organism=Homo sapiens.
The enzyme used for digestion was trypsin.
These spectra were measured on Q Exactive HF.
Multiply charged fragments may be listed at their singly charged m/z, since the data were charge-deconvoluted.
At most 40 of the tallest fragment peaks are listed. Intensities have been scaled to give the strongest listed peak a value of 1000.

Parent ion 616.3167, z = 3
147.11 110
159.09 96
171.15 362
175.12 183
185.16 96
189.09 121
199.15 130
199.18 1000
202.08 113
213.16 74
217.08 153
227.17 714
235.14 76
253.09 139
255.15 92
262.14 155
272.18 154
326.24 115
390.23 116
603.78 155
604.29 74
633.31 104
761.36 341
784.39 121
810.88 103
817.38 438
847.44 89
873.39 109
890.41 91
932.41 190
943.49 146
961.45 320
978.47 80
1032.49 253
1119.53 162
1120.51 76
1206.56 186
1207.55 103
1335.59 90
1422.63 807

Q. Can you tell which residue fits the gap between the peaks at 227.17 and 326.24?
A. Between the peaks lies a gap of 99.07, matching valine (V), for which the residue mass is 99.07.

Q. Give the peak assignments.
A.
- y1 +K, 147.11
- y2 +D, 262.14
- y3 +K, 390.23
- y5 +QD, 633.31
- y7 +QE, 890.41
- y8 +A, 961.45
- y9 +A, 1032.49
- y10 +S, 1119.53
- y11 +S, 1206.56
- y11²⁺, 603.78
- y12 +E, 1335.59
- y13 +S, 1422.63
- y14²⁺ +V, 761.36
- y15²⁺ +V, 810.88
- b2 +LL, 227.17
- b3 +V, 326.24
- y7-NH3, 873.39
- b15-H2O²⁺, 784.39
- a2, 199.18
- internal LV-CO, 185.16
- internal SE-CO, 189.09
- internal LV, 213.16
- internal SE, 217.08

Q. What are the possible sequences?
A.
1. LLVVSESSAAQEQDKDK	almost certain

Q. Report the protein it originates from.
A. A-kinase anchor protein 13 (AKAP13, Q12802), residues 914 to 930.

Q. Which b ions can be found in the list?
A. b2 and b3.

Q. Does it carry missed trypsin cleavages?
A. Yes, 1; the enzyme did not cut after K15.

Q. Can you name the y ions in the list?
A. y1, y2, y3, y5, y7, y8, y9, y10, y11, y12, y13, y14 and y15.